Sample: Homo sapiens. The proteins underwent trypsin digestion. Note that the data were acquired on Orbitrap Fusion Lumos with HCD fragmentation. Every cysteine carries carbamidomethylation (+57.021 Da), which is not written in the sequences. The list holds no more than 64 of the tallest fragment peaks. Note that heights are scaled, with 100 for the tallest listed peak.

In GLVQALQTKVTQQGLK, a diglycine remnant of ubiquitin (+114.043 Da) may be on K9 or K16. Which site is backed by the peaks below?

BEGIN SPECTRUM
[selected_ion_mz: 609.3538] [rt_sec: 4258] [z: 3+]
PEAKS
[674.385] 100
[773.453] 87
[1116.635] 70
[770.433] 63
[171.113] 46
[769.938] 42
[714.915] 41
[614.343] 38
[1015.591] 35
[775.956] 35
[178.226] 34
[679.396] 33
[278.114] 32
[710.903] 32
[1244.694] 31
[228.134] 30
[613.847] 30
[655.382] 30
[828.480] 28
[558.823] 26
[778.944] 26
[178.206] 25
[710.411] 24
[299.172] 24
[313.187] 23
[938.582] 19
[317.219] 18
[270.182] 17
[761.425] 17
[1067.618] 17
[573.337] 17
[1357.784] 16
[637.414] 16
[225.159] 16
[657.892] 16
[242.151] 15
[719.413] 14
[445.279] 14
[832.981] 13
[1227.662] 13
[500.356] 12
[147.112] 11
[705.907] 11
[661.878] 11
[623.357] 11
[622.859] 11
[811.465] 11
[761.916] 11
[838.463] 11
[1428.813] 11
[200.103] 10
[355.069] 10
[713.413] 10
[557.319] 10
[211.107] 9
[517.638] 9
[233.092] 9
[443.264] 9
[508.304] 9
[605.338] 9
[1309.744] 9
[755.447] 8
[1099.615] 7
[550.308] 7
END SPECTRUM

The site is K9, and the peptide is written GLVQALQTK(gg)VTQQGLK. ion(s): y3 at 317.219, y6 at 674.385 and y7 at 773.453 | fits: K9 | does not fit: K16.

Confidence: 99%
Interpreted peaks: y1 (147.112) | b2 (171.113) | internal-QA (200.103) | internal-VQ (228.134) | internal-LQ (242.151) | b3 (270.182) | internal-VQA (299.172) | internal-QAL (313.187) | y3 (317.219) | internal-TK(gg)V (443.264) | y4 (445.279) | y8^2 (508.304) | y9-NH3^2 (550.308) | y9^2 (558.823) | y5 (573.337) | y10-H2O^2 (613.847) | y10-NH3^2 (614.343) | y10^2 (622.859) | y10^2 M+1 (623.357) | y6 (674.385) | y11^2 (679.396) | y12-H2O^2 (705.907) | y12^2 (714.915) | y7-H2O (755.447) | y13-H2O^2 (769.938) | y13-NH3^2 (770.433) | y7 (773.453) | y13^2 (778.944) | b8 (811.465) | y14^2 (828.480) | y8 (1015.591) | y9-NH3 (1099.615) | y9 (1116.635) | y10-NH3 (1227.662) | y10 (1244.694) | y11 (1357.784) | y12 (1428.813)